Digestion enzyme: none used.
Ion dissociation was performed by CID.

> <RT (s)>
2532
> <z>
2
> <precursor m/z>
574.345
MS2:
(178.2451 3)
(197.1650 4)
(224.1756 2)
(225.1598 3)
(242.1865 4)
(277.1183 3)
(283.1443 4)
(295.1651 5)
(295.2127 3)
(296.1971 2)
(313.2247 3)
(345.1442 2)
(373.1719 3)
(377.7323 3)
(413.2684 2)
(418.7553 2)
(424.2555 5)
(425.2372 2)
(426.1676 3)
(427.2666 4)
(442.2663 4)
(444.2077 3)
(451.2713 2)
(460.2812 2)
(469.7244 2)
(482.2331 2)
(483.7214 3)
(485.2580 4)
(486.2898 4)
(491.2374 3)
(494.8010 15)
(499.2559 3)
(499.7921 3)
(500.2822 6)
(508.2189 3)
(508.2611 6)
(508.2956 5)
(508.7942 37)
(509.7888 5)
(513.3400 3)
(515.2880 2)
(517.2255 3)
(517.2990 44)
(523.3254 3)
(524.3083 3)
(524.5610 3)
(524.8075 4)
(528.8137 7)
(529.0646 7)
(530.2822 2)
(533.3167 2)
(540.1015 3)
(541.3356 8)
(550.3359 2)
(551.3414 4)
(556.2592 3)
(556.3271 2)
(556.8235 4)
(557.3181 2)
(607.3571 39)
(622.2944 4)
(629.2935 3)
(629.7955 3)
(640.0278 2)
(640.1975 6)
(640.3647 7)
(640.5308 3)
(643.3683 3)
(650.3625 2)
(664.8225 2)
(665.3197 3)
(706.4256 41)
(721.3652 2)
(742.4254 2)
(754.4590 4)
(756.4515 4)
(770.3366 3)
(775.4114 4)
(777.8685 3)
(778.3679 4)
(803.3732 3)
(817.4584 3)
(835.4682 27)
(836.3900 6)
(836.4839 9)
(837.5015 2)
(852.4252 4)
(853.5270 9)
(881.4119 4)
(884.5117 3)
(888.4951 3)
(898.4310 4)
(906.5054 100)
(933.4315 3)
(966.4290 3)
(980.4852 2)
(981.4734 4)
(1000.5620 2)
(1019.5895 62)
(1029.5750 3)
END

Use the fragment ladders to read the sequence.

From precursor m/z 574.345 and charge 2+, the neutral mass comes to 1146.675 Da.

y ions, from the C-terminus, starting at water plus a proton (19.018):
y2 295.1651: +276.1473 = a gap, perhaps L/I + Y
y4 550.3359: +255.1708 = a gap, perhaps R + V
y5 607.3571: +57.0212 = G
y6 706.4256: +99.0685 = V
y7 835.4682: +129.0426 = E
y8 906.5054: +71.0372 = A
y9 1019.5895: +113.0841 = L/I
The whole peptide (MH+) lies 128.09 above the last y ion, matching K

Reading from the N-terminal end, the b series starts at a proton (1.007):
b2 242.1865: +241.1792 = a gap, perhaps K + L/I
b3 313.2247: +71.0382 = A
b4 442.2663: +129.0416 = E
b5 541.3356: +99.0693 = V
b7 754.4590: +213.1234 = a gap, perhaps G + R, or N + V
b8 853.5270: +99.0680 = V
Going from the last b ion to the whole peptide (MH+ minus water): 276.15 = a gap, perhaps L/I + Y

Between the cleavages of b 754.4590 and y 550.3359, by the precursor mass: 156.10 = R

Result: KLAEVGRV<276.1473>, incomplete where a mass is shown. L is written for L/I.

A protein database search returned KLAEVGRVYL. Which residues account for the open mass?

YL weighs 276.147, for the gap of 276.1473.
Whole peptide: calculated 1146.676 Da, measured 1146.675.

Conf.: firm
Interpreted peaks:
295.1651: y2
550.3359: y4
607.3571: y5
706.4256: y6
835.4682: y7
906.5054: y8
1019.5895: y9
242.1865: b2
313.2247: b3
442.2663: b4
541.3356: b5
754.4590: b7
377.7323: b7(2+)
853.5270: b8
427.2666: b8(2+)
508.7942: b9(2+)
817.4584: y7-18
888.4951: y8-18
224.1756: b2-18
225.1598: b2-17
295.2127: b3-18
296.1971: b3-17
424.2555: b4-18
425.2372: b4-17
523.3254: b5-18
524.3083: b5-17
418.7553: b8-17(2+)
499.7921: b9-18(2+)
500.2822: b9-17(2+)
513.3400: a5
Likely interfering peptide: FTKSPYQEF, charge 2, m/z 573.78; its peaks: y6 770.3366, b7 852.4252, y7 898.4310, b8 981.4734